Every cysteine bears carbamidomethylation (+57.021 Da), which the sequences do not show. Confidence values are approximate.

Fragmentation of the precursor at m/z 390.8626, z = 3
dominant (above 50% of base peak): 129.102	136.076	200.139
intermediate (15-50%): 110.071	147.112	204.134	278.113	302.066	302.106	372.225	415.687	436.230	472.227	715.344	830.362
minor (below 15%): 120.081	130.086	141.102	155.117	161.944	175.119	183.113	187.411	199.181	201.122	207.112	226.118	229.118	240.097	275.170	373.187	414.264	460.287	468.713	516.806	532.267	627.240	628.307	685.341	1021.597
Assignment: NIIDSSHAEGK (99%)
Modified residues: none
Elemental formula: C48H79N15O19
Calculated mass: 1169.5677 Da
Protein match: Phosphoenolpyruvate-protein phosphotransferase (BSQ49_08745, A0A3Q8CYZ1)
Taxon: Liquorilactobacillus hordei
Order taken from the database: N1-I2, S6-E9
Fragment matches:
147.11 y1
204.13 y2
628.31 y6
715.34 y7
830.36 y8
415.69 y8++
472.23 y9++
129.10 y1-H2O
130.09 y1-NH3
200.14 a2
110.07 immonium H

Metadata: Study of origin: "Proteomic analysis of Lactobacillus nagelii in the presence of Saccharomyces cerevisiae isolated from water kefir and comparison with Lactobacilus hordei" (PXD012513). Peptides were produced with trypsin as the protease. MS2 spectra: HCD, acquired on Q Exactive HF.